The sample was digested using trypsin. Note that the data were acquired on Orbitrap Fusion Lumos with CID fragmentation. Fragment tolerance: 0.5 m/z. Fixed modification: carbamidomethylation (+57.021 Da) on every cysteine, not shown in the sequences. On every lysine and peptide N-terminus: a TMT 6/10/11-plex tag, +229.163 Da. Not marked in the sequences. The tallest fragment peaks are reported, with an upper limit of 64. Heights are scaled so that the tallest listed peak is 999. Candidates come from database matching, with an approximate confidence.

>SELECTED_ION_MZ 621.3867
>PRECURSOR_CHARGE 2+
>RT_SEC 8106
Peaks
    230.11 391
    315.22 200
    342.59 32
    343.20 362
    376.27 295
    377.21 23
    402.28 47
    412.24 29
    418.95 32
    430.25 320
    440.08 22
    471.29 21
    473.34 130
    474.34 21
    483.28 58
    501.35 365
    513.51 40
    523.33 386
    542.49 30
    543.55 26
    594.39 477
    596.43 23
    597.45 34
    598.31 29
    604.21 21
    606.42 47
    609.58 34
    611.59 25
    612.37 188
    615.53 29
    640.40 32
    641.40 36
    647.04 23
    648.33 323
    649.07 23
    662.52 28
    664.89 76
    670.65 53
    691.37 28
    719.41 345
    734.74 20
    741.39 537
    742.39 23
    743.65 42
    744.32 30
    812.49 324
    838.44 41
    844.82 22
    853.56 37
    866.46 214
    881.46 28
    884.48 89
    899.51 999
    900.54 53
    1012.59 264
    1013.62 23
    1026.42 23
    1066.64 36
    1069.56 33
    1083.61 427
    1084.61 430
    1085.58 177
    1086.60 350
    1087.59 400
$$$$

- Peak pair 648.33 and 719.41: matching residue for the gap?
  The gap is 71.08, which matches alanine (A), residue mass 71.04.

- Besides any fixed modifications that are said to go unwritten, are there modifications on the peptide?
  No modification to report.

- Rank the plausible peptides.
  LSAFAFK
Posterior probability: 99%

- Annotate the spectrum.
  376.27 y1, 523.33 y2, 594.39 y3, 741.39 y4, 812.49 y5, 899.51 y6, 343.20 b1, 430.25 b2, 501.35 b3, 648.33 b4, 719.41 b5, 866.46 b6, 881.46 y6-H2O, 412.24 b2-H2O, 483.28 b3-H2O, 315.22 a1, 402.28 a2, 473.34 a3, 691.37 a5, 612.37 p-H2O++, 377.21 y1 M+1, 742.39 y4 M+1, 900.54 y6 M+1

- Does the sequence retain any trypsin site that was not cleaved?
  No, none.

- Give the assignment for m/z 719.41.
  m/z 719.41 is assigned as b5, that is, the first 5 residues (LSAFA), charge 1+.

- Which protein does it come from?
  WD repeat and HMG-box DNA-binding protein 1 (WDHD1, O75717), residues 1121 to 1127.